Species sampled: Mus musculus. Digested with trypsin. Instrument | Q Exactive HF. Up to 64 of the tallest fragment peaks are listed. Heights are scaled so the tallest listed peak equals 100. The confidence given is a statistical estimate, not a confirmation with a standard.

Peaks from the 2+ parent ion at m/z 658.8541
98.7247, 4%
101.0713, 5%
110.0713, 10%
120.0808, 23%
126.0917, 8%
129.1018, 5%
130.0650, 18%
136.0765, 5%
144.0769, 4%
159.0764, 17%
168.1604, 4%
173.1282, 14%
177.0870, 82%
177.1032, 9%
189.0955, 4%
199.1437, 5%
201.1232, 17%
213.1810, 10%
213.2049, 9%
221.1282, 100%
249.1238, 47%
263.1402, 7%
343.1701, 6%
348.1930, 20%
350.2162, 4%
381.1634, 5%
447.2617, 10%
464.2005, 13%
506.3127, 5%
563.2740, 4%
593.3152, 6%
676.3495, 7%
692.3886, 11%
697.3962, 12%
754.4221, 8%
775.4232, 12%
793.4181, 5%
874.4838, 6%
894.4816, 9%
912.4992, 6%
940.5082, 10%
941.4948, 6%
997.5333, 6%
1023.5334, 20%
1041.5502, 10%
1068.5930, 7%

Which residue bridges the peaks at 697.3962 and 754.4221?
The gap comes to 57.0259. The residue that fits is glycine (G), residue mass 57.0215.

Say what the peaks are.
221.13  a2+
177.09  y2+
249.12  b2+
120.08  imm F
1023.53  b9-H2O+
348.19  b3+
201.12  internal TV
159.08  y2-H2O+
173.13  internal TV-CO
697.40  b6+
447.26  b4+
940.51  b8+
110.07  imm H
1041.55  b9+
754.42  b7+
1068.59  y10+
199.14  internal VV
563.27  y5+
350.22  internal VIH

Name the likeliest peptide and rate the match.
TFVVIHGWTVTG, 99%